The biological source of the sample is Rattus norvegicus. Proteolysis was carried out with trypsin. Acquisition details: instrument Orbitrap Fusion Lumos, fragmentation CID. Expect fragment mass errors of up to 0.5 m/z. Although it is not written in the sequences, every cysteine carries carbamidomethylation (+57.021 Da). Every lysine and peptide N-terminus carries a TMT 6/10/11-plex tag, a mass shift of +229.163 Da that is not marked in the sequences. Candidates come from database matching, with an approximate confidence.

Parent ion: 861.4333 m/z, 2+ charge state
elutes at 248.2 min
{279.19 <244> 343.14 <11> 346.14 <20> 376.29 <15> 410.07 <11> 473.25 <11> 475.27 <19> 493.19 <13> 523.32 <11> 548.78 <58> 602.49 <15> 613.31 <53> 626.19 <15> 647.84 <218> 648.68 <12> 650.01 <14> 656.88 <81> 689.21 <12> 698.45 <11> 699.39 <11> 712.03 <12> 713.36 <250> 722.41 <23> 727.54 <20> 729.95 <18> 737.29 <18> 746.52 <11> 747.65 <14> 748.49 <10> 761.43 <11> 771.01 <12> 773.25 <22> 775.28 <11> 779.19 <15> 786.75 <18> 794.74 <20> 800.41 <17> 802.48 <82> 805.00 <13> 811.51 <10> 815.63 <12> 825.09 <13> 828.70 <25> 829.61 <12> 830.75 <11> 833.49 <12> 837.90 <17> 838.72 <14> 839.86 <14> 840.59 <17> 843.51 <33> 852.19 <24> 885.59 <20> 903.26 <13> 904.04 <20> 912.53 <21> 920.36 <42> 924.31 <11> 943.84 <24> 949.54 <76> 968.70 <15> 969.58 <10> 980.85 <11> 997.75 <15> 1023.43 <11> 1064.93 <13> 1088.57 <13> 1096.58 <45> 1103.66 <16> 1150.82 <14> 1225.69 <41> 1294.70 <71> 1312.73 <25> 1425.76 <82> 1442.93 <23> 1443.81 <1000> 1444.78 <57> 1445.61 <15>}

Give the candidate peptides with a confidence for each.
ISATSIFFESMPY
Conf.: almost certain

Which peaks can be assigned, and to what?
b11	1443.81
y2	279.19
b11-H2O	1425.76
b6	802.48
b7	949.54
b10-H2O	1294.70
b11 isotope	1444.78
b8	1096.58
y7	920.36
b9	1225.69
b10	1312.73
y6	773.25

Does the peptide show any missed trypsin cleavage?
Missed sites: 0.

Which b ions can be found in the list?
b6, b7, b8, b9, b10 and b11.